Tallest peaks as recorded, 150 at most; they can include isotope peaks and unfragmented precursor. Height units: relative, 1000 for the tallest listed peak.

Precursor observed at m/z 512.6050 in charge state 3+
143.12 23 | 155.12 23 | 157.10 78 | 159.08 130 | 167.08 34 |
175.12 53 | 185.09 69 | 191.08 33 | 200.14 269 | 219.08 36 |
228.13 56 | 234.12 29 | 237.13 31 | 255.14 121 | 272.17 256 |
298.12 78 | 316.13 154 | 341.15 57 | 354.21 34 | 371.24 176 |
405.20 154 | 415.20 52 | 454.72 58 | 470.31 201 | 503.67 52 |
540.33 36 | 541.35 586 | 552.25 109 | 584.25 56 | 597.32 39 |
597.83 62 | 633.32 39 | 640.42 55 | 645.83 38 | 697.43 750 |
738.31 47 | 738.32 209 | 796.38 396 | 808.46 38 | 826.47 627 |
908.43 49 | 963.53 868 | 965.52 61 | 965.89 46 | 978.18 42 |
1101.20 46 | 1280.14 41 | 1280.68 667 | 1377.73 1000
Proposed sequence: ASPSMVHEGVAVVPR, high, 99%
Modified residues: none
Formula: C66H110N20O20S
Explained intensity: 76%
Bond coverage: 12 of 14
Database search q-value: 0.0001
From protein: Serine/threonine-protein kinase/endoribonuclease IRE1 (ERN1, O75460)
Location: 295-309
Taxon: Homo sapiens
Matched peaks: internal GV = 157.10, b2 = 159.08, internal SP-H2O = 167.08, y1 = 175.12, internal SP = 185.09, internal SM-CO = 191.08, internal SM = 219.08, a3 = 228.13, internal VH = 237.13, y2-NH3 = 255.14, y2 = 272.17, internal PSM-H2O = 298.12, internal PSM = 316.13, y3-NH3 = 354.21, y3 = 371.24, internal PSMV = 415.20, y4 = 470.31, y5 = 541.35, y11++ = 597.32, y6 = 640.42, y7 = 697.43, y8-H2O = 808.46, y8 = 826.47, y9 = 963.53, y12 = 1280.68, y13 = 1377.73

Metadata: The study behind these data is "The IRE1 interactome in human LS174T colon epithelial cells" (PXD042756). The sample under study is from Homo sapiens. Experimental condition: strain: LS174T; material: colon epithelial cell line. Digested with trypsin. Recorded on Q Exactive. Fragment peaks have been charge-reduced to 1+ wherever their charge could be determined.